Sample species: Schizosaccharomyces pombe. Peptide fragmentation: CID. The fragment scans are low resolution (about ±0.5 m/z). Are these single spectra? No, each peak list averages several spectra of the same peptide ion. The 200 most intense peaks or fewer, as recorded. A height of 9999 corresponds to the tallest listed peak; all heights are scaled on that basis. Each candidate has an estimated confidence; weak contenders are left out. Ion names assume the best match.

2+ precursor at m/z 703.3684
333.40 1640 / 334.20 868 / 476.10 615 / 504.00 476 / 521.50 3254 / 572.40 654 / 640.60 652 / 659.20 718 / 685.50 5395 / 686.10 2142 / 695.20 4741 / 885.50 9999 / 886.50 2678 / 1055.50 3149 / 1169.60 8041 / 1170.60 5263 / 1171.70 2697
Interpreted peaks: 885.50 y8 | 1055.50 y10 +GL | 1169.60 y11 +N | 521.50 b5 | 333.40 b3-H2O | 695.20 precursor-NH3²⁺ | 886.50 y8 M+1 | 1170.60 y11 M+1
Possible peptides:
1. HVNGLPVNGQNTR (confidence 0.90)
PTMs: none
Elemental formula: C58H96N22O19
Monoisotopic mass: 1404.7222 Da
Matched intensity: 73%
From protein: Small ribosomal subunit protein uS13m (sws2, O59772)
Residues: 91-103
Organism: Schizosaccharomyces pombe
Order not shown by the fragments: H1-V2, G4-L5, P6-R13